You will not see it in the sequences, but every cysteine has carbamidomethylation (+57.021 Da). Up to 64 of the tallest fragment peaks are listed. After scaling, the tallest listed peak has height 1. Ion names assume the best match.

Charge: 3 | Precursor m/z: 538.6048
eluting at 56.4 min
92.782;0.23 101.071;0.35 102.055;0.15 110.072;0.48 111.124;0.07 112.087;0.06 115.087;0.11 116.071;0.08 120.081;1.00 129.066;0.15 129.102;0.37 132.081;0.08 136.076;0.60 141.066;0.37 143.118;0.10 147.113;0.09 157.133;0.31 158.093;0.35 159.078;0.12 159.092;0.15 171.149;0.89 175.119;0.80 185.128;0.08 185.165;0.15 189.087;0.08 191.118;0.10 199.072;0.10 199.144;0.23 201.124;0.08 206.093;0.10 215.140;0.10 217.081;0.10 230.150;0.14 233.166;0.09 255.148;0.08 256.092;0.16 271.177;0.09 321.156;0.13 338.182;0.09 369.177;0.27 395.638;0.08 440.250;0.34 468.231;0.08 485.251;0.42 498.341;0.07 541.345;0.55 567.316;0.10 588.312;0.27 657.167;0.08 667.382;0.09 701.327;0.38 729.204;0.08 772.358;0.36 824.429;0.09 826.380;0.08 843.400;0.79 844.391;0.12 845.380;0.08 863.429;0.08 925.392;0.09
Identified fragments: 175.119 is y1 | 338.182 is y2 | 485.251 is y3 | 701.327 is y5 | 772.358 is y6 | 843.400 is y7 | 158.093 is y1-NH3 | 321.156 is y2-NH3 | 826.380 is y7-NH3 | 824.429 is b8-H2O | 129.102 is a1 | 141.066 is internal AS-H2O | 159.078 is internal AS | 189.087 is internal SE-CO | 199.072 is internal SE-H2O | 217.081 is internal SE | 102.055 is immonium E | 112.087 is immonium R-NH3 | 120.081 is immonium F | 136.076 is immonium Y
Plausible peptides:
* [Carbamyl]-IVIGMDVAASEFYR [high, 90%]
Modified residues: carbamylation on the N-terminus
Calculated mass: 1612.7919 Da
Error: +0.4 ppm
Bonds covered: 6 of 13
Source protein: Gamma-enolase (ENO2, P09104)
Taxon: Homo sapiens
Order taken from the database: I1-V7, S10-E11

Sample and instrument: Organism: Homo sapiens. The proteins underwent trypsin digestion. The experiment used HCD for fragmentation.